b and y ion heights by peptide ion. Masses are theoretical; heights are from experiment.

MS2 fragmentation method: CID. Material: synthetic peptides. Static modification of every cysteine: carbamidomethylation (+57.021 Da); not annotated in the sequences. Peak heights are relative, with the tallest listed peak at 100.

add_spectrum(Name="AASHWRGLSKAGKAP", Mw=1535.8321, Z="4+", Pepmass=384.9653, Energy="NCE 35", mz=np.array([116.071, 143.081, 158.105, 184.090, 187.108, 191.124, 220.134, 222.134, 230.114, 237.122, 256.130, 257.829, 276.836, 277.130, 286.182, 315.203, 328.870, 355.180, 365.533, 367.172, 372.224, 389.212, 390.896, 408.220, 414.751, 436.583, 440.233, 443.261, 450.918, 465.593, 474.597, 483.749, 489.272, 492.801, 547.796, 553.252, 571.356, 583.315, 585.841, 654.370, 658.388, 675.873, 697.886, 709.353, 771.472, 828.494, 879.458, 966.490, 984.595]), rel=np.array([3, 4, 1, 1, 3, 1, 1, 6, 1, 1, 1, 1, 1, 1, 1, 1, 4, 4, 5, 22, 6, 1, 3, 1, 2, 12, 2, 4, 6, 100, 25, 7, 32, 3, 11, 1, 1, 1, 2, 1, 1, 3, 1, 1, 1, 1, 1, 1, 1]), label=["y1", "b2", "y3^2+", "b4^2+", "y2", "y6^3+", "y7^3+", "y5^2+", "b3", "b6^3+", "b7^3+", "y8^3+", "y9^3+", "b5^2+", "y6^2+", "y3", "y10^3+", "b6^2+", "b10^3+", "b4", "y4", "b11^3+", "y11^3+", "b12^3+", "y9^2+", "y12^3+", "b8^2+", "y5", "b13^3+", "y13^3+", "b14^3+", "b9^2+", "y14^3+", "y10^2+", "b10^2+", "b5", "y6", "b11^2+", "y11^2+", "y12^2+", "y7", "b13^2+", "y13^2+", "b6", "y8", "y9", "b8", "b9", "y10"])

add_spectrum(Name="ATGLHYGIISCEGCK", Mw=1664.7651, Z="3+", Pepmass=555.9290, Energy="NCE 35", mz=np.array([173.092, 182.586, 230.114, 247.107, 307.143, 322.164, 327.123, 343.198, 364.165, 370.639, 407.216, 427.181, 463.758, 480.257, 483.723, 493.208, 507.274, 512.234, 587.290, 593.765, 643.320, 651.811, 653.238, 662.295, 680.322, 700.341, 718.837, 740.270, 747.347, 760.337, 797.871, 813.425, 853.354, 926.509, 966.438, 1013.541, 1023.460, 1173.572]), rel=np.array([4, 1, 1, 1, 3, 1, 8, 1, 13, 63, 11, 47, 61, 3, 3, 21, 18, 2, 9, 2, 4, 11, 36, 3, 3, 2, 1, 100, 69, 17, 4, 61, 15, 27, 1, 5, 1, 1]), label=["b2", "y3^2+", "b3", "y4^2+", "y2", "b6^2+", "y5^2+", "b4", "y3", "y6^2+", "b8^2+", "y7^2+", "b9^2+", "b5", "y8^2+", "y4", "b10^2+", "y9^2+", "b11^2+", "y10^2+", "b6", "b12^2+", "y5", "y11^2+", "b13^2+", "b7", "y12^2+", "y6", "y13^2+", "b14^2+", "y14^2+", "b8", "y7", "b9", "y8", "b10", "y9", "b11"])

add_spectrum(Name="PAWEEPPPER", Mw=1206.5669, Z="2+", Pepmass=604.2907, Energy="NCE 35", mz=np.array([169.097, 175.119, 298.164, 304.162, 355.176, 362.685, 401.214, 427.206, 484.219, 498.267, 520.246, 555.764, 595.320, 613.262, 710.314, 724.362, 807.367, 853.405, 904.420, 1033.463, 1039.484, 1110.521]), rel=np.array([1, 1, 1, 1, 8, 1, 2, 2, 14, 7, 6, 1, 100, 16, 4, 20, 1, 13, 1, 2, 11, 3]), label=["b2", "y1", "y5^2+", "y2", "b3", "y6^2+", "y3", "y7^2+", "b4", "y4", "y8^2+", "y9^2+", "y5", "b5", "b6", "y6", "b7", "y7", "b8", "b9", "y8", "y9"])

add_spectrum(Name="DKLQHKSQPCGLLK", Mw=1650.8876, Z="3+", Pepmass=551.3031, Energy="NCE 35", mz=np.array([179.110, 187.144, 243.140, 244.129, 260.197, 344.197, 357.213, 373.281, 375.716, 408.226, 419.233, 430.302, 451.742, 483.262, 485.272, 515.789, 531.788, 584.319, 590.333, 611.803, 622.331, 640.314, 648.348, 687.386, 696.856, 704.890, 750.426, 753.398, 815.444, 837.458, 902.476, 965.516, 1030.571, 1062.569, 1167.630, 1222.600, 1279.621, 1295.689, 1392.705]), rel=np.array([1, 1, 1, 7, 4, 11, 7, 1, 14, 2, 4, 4, 2, 25, 3, 18, 2, 38, 3, 3, 13, 20, 16, 67, 25, 100, 6, 49, 4, 2, 20, 3, 4, 1, 1, 1, 1, 1, 1]), label=["b3^2+", "y3^2+", "b4^2+", "b2", "y2", "y6^2+", "b3", "y3", "b6^2+", "y7^2+", "b7^2+", "y4", "y8^2+", "b8^2+", "b4", "y9^2+", "b9^2+", "y10^2+", "y5", "b10^2+", "b5", "b11^2+", "y11^2+", "y6", "b12^2+", "y12^2+", "b6", "b13^2+", "y7", "b7", "y8", "b8", "y9", "b9", "y10", "b10", "b11", "y11", "b12"])

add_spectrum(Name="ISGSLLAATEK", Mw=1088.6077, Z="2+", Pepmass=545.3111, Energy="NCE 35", mz=np.array([201.123, 258.145, 260.142, 276.155, 316.684, 345.177, 373.226, 377.203, 416.742, 445.253, 448.240, 458.261, 488.769, 519.277, 571.345, 632.361, 642.382, 713.419, 745.445, 814.467, 832.477, 889.499, 943.509, 976.531]), rel=np.array([15, 3, 1, 2, 1, 11, 1, 18, 1, 2, 29, 26, 4, 50, 18, 72, 13, 10, 27, 2, 10, 100, 3, 43]), label=["b2", "b3", "y5^2+", "y2", "y6^2+", "b4", "y7^2+", "y3", "y8^2+", "y9^2+", "y4", "b5", "y10^2+", "y5", "b6", "y6", "b7", "b8", "y7", "b9", "y8", "y9", "b10", "y10"])

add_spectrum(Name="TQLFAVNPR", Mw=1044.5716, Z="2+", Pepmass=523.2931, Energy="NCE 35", mz=np.array([175.119, 230.114, 243.145, 272.172, 278.664, 343.198, 352.198, 386.215, 408.740, 472.769, 485.283, 490.266, 556.320, 561.303, 660.372, 703.389, 774.414, 816.473, 871.467, 944.531]), rel=np.array([1, 52, 1, 13, 1, 33, 1, 30, 2, 4, 26, 15, 38, 12, 19, 78, 8, 100, 1, 1]), label=["y1", "b2", "y4^2+", "y2", "y5^2+", "b3", "y6^2+", "y3", "y7^2+", "y8^2+", "y4", "b4", "y5", "b5", "b6", "y6", "b7", "y7", "b8", "y8"])

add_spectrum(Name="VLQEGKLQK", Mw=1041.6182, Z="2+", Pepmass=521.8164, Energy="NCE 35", mz=np.array([147.113, 213.160, 275.171, 287.190, 341.218, 351.711, 388.255, 415.740, 448.764, 470.261, 472.282, 516.350, 527.282, 573.372, 655.377, 702.414, 768.461, 830.473, 896.520, 943.557]), rel=np.array([1, 25, 7, 1, 17, 2, 18, 86, 2, 14, 100, 3, 2, 53, 7, 73, 15, 75, 27, 4]), label=["y1", "b2", "y2", "y5^2+", "b3", "y6^2+", "y3", "y7^2+", "b8^2+", "b4", "y8^2+", "y4", "b5", "y5", "b6", "y6", "b7", "y7", "b8", "y8"])

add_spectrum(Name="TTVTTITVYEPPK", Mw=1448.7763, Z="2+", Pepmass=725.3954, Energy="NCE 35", mz=np.array([244.166, 302.171, 341.218, 403.219, 417.224, 470.261, 504.266, 524.290, 617.350, 624.348, 633.324, 674.872, 718.398, 732.393, 817.467, 833.440, 946.524, 980.530, 1047.572, 1109.573, 1148.620, 1206.625, 1247.688, 1303.678]), rel=np.array([5, 1, 100, 4, 1, 32, 6, 1, 18, 12, 47, 2, 4, 19, 12, 75, 40, 10, 30, 59, 33, 3, 19, 4]), label=["y2", "b3", "y3", "b4", "y7^2+", "y4", "b5", "y9^2+", "b6", "y11^2+", "y5", "y12^2+", "b7", "y6", "b8", "y7", "y8", "b9", "y9", "b10", "y10", "b11", "y11", "b12"])

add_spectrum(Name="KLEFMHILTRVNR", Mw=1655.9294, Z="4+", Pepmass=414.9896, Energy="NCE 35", mz=np.array([175.119, 182.115, 186.118, 242.186, 253.493, 272.669, 289.162, 291.187, 300.498, 323.193, 325.173, 336.874, 371.229, 388.230, 393.702, 423.909, 429.577, 436.277, 450.244, 456.932, 472.591, 504.807, 506.786, 510.285, 518.297, 544.331, 557.310, 570.327, 635.360, 643.861, 649.338, 708.382, 758.463, 786.397]), rel=np.array([2, 1, 1, 1, 1, 1, 1, 1, 1, 3, 1, 18, 7, 2, 7, 1, 16, 37, 2, 1, 9, 18, 1, 100, 2, 1, 3, 9, 1, 29, 3, 6, 1, 1]), label=["y1", "y4^3+", "b3^2+", "b2", "y6^3+", "y4^2+", "y2", "y7^3+", "b7^3+", "y5^2+", "b5^2+", "y8^3+", "b3", "y3", "b6^2+", "b10^3+", "y10^3+", "y7^2+", "b7^2+", "b11^3+", "y11^3+", "y8^2+", "b8^2+", "y12^3+", "b4", "y4", "b9^2+", "y9^2+", "b10^2+", "y10^2+", "b5", "y11^2+", "y6", "b6"])

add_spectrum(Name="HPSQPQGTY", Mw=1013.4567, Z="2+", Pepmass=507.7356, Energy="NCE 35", mz=np.array([182.081, 235.119, 274.135, 283.129, 322.151, 338.164, 340.150, 366.675, 417.199, 450.210, 468.209, 547.262, 565.262, 675.321, 693.320, 732.342, 780.352, 833.390, 877.405]), rel=np.array([34, 20, 1, 11, 8, 2, 22, 2, 100, 72, 2, 5, 89, 45, 2, 15, 9, 64, 1]), label=["y1", "b2", "b5^2+", "y2", "b3", "b6^2+", "y3", "b7^2+", "b8^2+", "b4", "y4", "b5", "y5", "b6", "y6", "b7", "y7", "b8", "y8"])

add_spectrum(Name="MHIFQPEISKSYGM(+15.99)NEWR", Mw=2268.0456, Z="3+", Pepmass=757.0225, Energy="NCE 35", mz=np.array([265.133, 269.107, 302.646, 329.163, 361.198, 376.163, 382.191, 404.674, 442.210, 486.206, 490.241, 529.259, 542.268, 593.769, 604.284, 606.316, 637.285, 657.318, 731.363, 751.319, 758.348, 759.874, 806.875, 808.341, 833.392, 883.413, 890.413, 944.438, 954.935, 971.404, 996.497, 1047.974, 1058.436, 1069.510, 1083.529, 1186.531, 1211.624, 1273.563, 1386.647, 1515.690, 1612.742, 1665.776]), rel=np.array([1, 35, 1, 1, 11, 1, 31, 1, 3, 1, 1, 7, 1, 4, 2, 3, 7, 22, 6, 2, 1, 1, 57, 24, 1, 5, 1, 100, 7, 10, 7, 1, 14, 9, 4, 1, 2, 3, 1, 1, 2, 1]), label=["b4^2+", "b2", "y4^2+", "b5^2+", "y2", "y5^2+", "b3", "y6^2+", "b7^2+", "y7^2+", "y3", "b4", "b9^2+", "y9^2+", "y4", "b10^2+", "y10^2+", "b5", "b12^2+", "y5", "y12^2+", "b13^2+", "y13^2+", "y6", "b14^2+", "b7", "b15^2+", "y15^2+", "b16^2+", "y7", "b8", "b17^2+", "y8", "y17^2+", "b9", "y9", "b10", "y10", "y11", "y12", "y13", "b14"])

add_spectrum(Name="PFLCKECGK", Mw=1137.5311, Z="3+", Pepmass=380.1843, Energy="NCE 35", mz=np.array([147.113, 182.586, 204.134, 245.128, 247.107, 311.155, 323.673, 358.213, 364.165, 388.194, 391.170, 447.712, 468.209, 493.208, 496.720, 518.243, 521.246, 621.302, 646.338, 775.381, 781.333, 894.417, 935.411]), rel=np.array([1, 1, 3, 12, 1, 2, 1, 6, 9, 2, 13, 55, 2, 11, 2, 4, 100, 6, 1, 1, 5, 1, 1]), label=["y1", "y3^2+", "y2", "b2", "y4^2+", "y5^2+", "b5^2+", "b3", "y3", "b6^2+", "y6^2+", "y7^2+", "b7^2+", "y4", "b8^2+", "b4", "y8^2+", "y5", "b5", "b6", "y6", "y7", "b7"])